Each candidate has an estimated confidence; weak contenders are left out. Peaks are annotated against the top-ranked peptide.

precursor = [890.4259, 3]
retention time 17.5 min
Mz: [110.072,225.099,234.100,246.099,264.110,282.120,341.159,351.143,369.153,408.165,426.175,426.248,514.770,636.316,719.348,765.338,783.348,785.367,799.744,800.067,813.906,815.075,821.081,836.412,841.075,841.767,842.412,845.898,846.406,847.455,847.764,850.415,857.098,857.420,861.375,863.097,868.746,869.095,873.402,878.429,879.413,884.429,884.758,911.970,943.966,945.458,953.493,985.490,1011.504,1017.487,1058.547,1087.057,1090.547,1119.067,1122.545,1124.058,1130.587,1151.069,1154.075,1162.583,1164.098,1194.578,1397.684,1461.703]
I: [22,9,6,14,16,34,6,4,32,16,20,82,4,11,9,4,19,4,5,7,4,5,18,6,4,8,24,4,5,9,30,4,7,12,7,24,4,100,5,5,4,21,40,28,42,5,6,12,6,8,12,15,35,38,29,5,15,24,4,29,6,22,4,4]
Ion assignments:
ion	m/z
precursor-CH4SO³⁺	869.095
y4	426.248
y17²⁺	943.966
precursor-NH3³⁺	884.758
y21-CH4SO²⁺	1119.067
y20-CH4SO²⁺	1090.547
b3	282.120
b4	369.153
y20²⁺	1122.545
y22-CH4SO²⁺	1162.583
y17-CH4SO²⁺	911.970
y21²⁺	1151.069
y23³⁺	842.412
H immonium	110.072
y22²⁺	1194.578
precursor-H2O³⁺	884.429
b5	426.175
b8	783.348
b3-H2O	264.110
b5-H2O	408.165
y18-CH4SO²⁺	985.490
b7	636.316
b8-CH4SO	719.348
internal-SH	225.099
y18²⁺	1017.487
y9-NH3	1011.504
a4	341.159
y15²⁺ M+1	846.406
y15²⁺	845.898
b4-H2O	351.143
y9²⁺	514.770
y15-CH4SO²⁺	813.906
b8-H2O	765.338
Ranked matches: {"GSHSGPLM(ox)PVSM(ox)QQATPSRFDGPPR": 0.90}
Calculated monoisotopic mass: 2668.2486 Da
Error: +2.7 ppm
Intensity explained: 74%
Bond coverage: 9 of 24
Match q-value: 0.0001
Observed mass: 2668.256 Da
Order not shown by the fragments: G1-S2, P6-L7, P9-V10, S11-T16, P17-D21, G22-R25

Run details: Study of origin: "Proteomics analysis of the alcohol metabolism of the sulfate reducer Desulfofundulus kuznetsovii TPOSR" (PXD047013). Organism(s): Desulfofundulus sp. TPOSR. Sample conditions: strain: TPOSR (DSM 110707); genome: GCF_011393055.1; material: cells; treatment: lactate (20 mM) as electron donor; time: mid-exponential phase. Proteins were digested with trypsin. Data were collected with HCD fragmentation on Orbitrap Exploris 480.